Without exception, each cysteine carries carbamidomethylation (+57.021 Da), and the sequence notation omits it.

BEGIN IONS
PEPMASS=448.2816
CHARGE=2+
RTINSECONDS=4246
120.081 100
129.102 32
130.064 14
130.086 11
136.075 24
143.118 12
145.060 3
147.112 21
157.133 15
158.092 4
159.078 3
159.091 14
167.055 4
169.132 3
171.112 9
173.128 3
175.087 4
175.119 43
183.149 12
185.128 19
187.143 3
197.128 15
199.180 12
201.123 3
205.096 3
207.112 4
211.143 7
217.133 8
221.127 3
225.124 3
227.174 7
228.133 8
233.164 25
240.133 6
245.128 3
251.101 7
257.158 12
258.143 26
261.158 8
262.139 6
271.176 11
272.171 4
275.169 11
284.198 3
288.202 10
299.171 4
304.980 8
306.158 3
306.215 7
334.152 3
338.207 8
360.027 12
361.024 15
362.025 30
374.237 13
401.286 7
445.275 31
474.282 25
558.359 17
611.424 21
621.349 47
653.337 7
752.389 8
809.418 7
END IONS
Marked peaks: {"147.112": "y1", "275.169": "y2", "374.237": "y3", "445.275": "y4", "558.359": "y5", "225.124": "b2", "338.207": "b3", "129.102": "y1-H2O", "130.086": "y1-NH3", "257.158": "y2-H2O", "258.143": "y2-NH3", "271.176": "y5-NH3(2+)", "207.112": "b2-H2O", "197.128": "a2", "284.198": "internal LAV", "299.171": "internal AVQ"}
Candidates, best first: {"(pyro)-QLLLAVQK": "confident"}
Mods: cyclisation to pyroglutamate on the N-terminus
Elemental formula: C42H74N10O11
Precursor mass error: -5.8 ppm
Share of listed intensity explained: 27%
Bonds covered: 6 of 7
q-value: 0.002
Protein's organism: Mus musculus
Observed mass: 894.549 Da
Order not fixed by the main ion series: Q1-L2

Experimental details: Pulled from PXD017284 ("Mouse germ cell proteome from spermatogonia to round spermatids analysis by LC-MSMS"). The sample was sourced from Mus musculus. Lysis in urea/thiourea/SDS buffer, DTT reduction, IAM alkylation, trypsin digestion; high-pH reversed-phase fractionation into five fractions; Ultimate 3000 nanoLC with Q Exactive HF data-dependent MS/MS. Conditions of this sample: material: male germ cells; fraction: fraction 5. The proteins were cleaved with trypsin. The peptide ions were fragmented by HCD; the mass spectrometer was Q Exactive HF.